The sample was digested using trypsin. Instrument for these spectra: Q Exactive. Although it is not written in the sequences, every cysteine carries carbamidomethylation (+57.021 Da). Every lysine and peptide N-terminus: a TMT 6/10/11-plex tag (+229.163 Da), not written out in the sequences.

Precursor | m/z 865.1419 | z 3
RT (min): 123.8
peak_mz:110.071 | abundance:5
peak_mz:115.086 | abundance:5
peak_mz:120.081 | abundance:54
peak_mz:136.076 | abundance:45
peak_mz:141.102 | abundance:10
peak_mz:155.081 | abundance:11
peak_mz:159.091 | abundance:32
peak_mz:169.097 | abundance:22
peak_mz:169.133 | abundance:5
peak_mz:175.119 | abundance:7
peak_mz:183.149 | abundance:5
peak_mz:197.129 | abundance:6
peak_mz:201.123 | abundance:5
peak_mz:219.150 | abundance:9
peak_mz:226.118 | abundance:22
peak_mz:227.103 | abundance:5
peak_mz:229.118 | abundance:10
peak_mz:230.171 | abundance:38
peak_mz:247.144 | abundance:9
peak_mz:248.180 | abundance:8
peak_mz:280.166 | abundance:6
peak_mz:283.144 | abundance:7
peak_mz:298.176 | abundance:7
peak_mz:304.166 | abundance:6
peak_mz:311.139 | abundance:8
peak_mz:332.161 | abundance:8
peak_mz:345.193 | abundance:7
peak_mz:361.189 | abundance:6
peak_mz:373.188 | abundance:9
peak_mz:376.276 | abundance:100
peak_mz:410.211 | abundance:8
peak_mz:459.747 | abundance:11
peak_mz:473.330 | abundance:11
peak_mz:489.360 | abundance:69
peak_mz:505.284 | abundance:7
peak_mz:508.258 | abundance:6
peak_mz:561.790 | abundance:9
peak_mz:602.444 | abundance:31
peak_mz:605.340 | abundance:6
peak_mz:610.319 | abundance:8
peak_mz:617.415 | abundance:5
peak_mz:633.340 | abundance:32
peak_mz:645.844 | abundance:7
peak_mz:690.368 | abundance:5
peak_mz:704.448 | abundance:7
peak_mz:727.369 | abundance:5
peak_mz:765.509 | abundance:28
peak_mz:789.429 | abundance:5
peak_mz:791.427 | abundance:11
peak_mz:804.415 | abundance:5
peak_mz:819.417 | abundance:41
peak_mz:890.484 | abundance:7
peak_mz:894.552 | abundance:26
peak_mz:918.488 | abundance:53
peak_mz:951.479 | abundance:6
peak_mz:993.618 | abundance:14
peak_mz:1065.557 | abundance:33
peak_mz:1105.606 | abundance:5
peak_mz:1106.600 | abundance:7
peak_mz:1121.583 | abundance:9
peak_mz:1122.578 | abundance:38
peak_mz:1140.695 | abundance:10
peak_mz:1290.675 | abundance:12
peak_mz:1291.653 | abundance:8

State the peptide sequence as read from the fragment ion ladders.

The precursor ion at m/z 865.1419 carries charge 3+, so its neutral mass is 2592.404 Da.

y ions read from the C-terminal end; the starting point is water plus a proton (19.018):
y1 376.276: +357.258 = K(+229.16)
y2 489.360: +113.084 = L/I
y3 602.444: +113.084 = L/I
y4 765.509: +163.065 = Y
y5 894.552: +129.043 = E
y6 993.618: +99.066 = V
y7 1140.695: +147.077 = F
From the final y ion to the whole peptide (MH+): 1452.72 = an unresolved gap

b series, reading in from the N-terminus, initial value a proton (1.007):
b? 505.284: +504.277 = possibly F + Q, or M(+15.99) + Q, after taking off the terminal +229.16 (order not shown)
b? 633.340: +128.056 = Q
b? 819.417: +186.077 = W
b? 918.488: +99.071 = V
b? 1065.557: +147.069 = F
b? 1122.578: +57.021 = G
b? 1290.675: +168.097 = possibly A + P (order not shown)

b 1290.675 plus y 1140.695 differs from the neutral mass plus two protons by 163.05 = Y

From these steps alone: [504.277 Da]QWVFG[168.097 Da]YFVEYLLK. Each L may be isoleucine.

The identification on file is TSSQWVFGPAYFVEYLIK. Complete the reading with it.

Gap 504.277 -> [TMT6plex]-TSS (504.275)
Gap 168.097 -> PA (168.090)
Its calculated mass is 2592.403 Da, and the precursor gives 2592.404.

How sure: 99%
Fragment ions:
- 120.081: imm F
- 136.076: imm Y
- 141.102: internal PA-CO
- 155.081: internal GP
- 159.091: imm W
- 169.097: internal PA
- 201.123: internal VE-CO
- 219.150: internal VF-CO
- 226.118: internal GPA
- 229.118: internal VE
- 230.171: whole tag
- 247.144: internal VF
- 283.144: internal YF-CO
- 304.166: internal VFG
- 311.139: internal YF
- 332.161: internal PAY
- 373.188: internal FGPA
- 376.276: y1
- 410.211: internal YFV
- 489.360: y2
- 505.284: b3
- 602.444: y3
- 633.340: b4
- 765.509: y4
- 791.427: a5
- 819.417: b5
- 894.552: y5
- 918.488: b6
- 993.618: y6
- 1065.557: b7
- 1122.578: b8
- 1140.695: y7
- 1290.675: b10